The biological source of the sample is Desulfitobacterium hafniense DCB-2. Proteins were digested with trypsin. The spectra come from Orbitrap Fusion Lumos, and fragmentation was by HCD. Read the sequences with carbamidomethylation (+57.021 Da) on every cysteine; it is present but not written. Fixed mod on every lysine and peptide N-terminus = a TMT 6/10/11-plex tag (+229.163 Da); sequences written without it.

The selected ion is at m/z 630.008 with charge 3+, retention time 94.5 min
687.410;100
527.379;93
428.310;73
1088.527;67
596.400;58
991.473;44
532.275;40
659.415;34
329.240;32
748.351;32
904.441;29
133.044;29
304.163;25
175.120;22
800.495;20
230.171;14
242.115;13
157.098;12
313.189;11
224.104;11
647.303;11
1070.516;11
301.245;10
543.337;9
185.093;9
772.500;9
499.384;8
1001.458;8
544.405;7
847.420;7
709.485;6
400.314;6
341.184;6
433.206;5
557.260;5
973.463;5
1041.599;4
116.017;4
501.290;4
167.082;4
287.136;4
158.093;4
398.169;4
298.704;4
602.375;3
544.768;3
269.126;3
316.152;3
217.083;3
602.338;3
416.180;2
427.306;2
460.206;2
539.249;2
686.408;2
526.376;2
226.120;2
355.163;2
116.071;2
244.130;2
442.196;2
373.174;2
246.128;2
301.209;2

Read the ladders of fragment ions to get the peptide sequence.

Charge 3+ and m/z 630.008 put the neutral mass of the precursor at 1887.002 Da.

We read the y series from the C-terminus, starting from water plus a proton (19.018):
y1 175.120: +156.102 = R
y2 304.163: +129.043 = E
y3 433.206: +129.043 = E
y4 532.275: +99.069 = V
y5 647.303: +115.028 = D
y6 748.351: +101.048 = T
y7 847.420: +99.069 = V
y8 904.441: +57.021 = G
y9 991.473: +87.032 = S
y10 1088.527: +97.054 = P
Mass difference, last y ion to MH+: 799.48 = an unassigned stretch

b series, read from the N-terminus, beginning at a proton (1.007):
b1 329.240: +328.233 = V with the terminal +229.16
b2 428.310: +99.070 = V
b3 527.379: +99.069 = V
b4 687.410: +160.031 = C(+57.02)
b5 800.495: +113.085 = L/I
b ion 1041.599: +241.104 = an unassigned stretch

Record: peptide VVVCIPSGVTDVEER, matched; mass 1886.997 Da, calculated. The steps do not tell L from I, so the letters chosen there are not shown by the ladders.

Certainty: 99%
Ions assigned:
687.410: b_4
527.379: b_3
428.310: b_2
1088.527: y_10
991.473: y_9
532.275: y_4
659.415: a_4
329.240: b_1
748.351: y_6
904.441: y_8
133.044: C(cam) immonium
304.163: y_2
175.120: y_1
800.495: b_5
230.171: intact tag
242.115: internal-PSG
157.098: internal-GV
224.104: internal-PSG-H2O
647.303: y_5
1070.516: y_10-H2O
301.245: a_1
185.093: internal-PS
772.500: a_5
499.384: a_3
847.420: y_7
400.314: a_2
341.184: internal-PSGV
433.206: y_3
557.260: internal-PSGVTD
973.463: y_9-H2O
1041.599: b_8
167.082: internal-PS-H2O
287.136: y_2-NH3
158.093: y_1-NH3
544.768: y_10++
316.152: internal-VTD
217.083: internal-TD
416.180: y_3-NH3
226.120: internal-SGV-H2O
244.130: internal-SGV
373.174: internal-GVTD